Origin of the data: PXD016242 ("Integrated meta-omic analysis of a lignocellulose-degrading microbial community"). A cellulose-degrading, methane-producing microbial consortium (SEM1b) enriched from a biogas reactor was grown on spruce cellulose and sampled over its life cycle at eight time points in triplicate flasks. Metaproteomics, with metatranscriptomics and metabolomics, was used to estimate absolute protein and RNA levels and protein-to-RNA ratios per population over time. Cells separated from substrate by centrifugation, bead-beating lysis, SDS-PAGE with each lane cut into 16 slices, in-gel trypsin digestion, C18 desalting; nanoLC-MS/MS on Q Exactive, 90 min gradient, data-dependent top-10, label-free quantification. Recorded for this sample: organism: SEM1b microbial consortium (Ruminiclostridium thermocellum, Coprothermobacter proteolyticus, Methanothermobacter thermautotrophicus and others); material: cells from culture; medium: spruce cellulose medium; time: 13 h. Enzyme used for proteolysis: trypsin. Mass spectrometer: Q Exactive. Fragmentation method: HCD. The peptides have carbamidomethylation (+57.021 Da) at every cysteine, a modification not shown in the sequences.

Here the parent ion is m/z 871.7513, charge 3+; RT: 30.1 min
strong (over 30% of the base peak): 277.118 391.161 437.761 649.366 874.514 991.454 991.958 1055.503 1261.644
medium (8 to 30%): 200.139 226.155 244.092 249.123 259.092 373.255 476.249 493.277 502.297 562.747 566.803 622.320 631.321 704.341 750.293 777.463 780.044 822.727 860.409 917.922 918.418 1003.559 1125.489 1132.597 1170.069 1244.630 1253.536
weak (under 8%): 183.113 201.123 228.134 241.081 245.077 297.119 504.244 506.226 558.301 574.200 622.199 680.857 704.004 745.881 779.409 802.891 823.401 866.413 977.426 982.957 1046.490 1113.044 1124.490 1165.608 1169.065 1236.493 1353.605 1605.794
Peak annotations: 874.514 = y7; 391.161 = b3; 277.118 = b2; 991.958 = y16²⁺ M+1; 1055.503 = y17²⁺; 437.761 = y7²⁺; 1261.644 = y10; 649.366 = y5; 991.454 = y16²⁺; 249.123 = a2; 200.139 = int. NI-CO; 1132.597 = y9; 918.418 = y15²⁺ M+1; 476.249 = a4; 1003.559 = y8; 1253.536 = b10; 493.277 = y8-H2O²⁺; 917.922 = y15²⁺; 502.297 = y4; 226.155 = int. PK; 777.463 = y6; 631.321 = y10²⁺; 373.255 = y3; 860.409 = y14²⁺; 566.803 = y9²⁺; 244.092 = int. EN; 259.092 = int. EE; 822.727 = y20³⁺; 562.747 = b9²⁺; 622.320 = y10-H2O²⁺; 504.244 = b4; 680.857 = y11²⁺; 1046.490 = y17-H2O²⁺; 1169.065 = y19²⁺; 802.891 = y13²⁺; 228.134 = int. NI; 245.077 = int. DE; 779.409 = b6; 241.081 = int. EE-H2O; 506.226 = int. KFDD; 1124.490 = b9
Ranked matches:
1) FENIKFDDDEVEEEPKFEVVR: 99%
Mods: none | Formula: C117H173N27O41 | Calculated mass: 2612.2282 Da | Precursor mass error: +1.5 ppm | Share of listed intensity explained: 85% | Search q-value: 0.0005 | Source protein: Ribosome hibernation promoting factor (hpf, A3DJE4) | Position in protein: 103-123 | Protein's organism: Acetivibrio thermocellus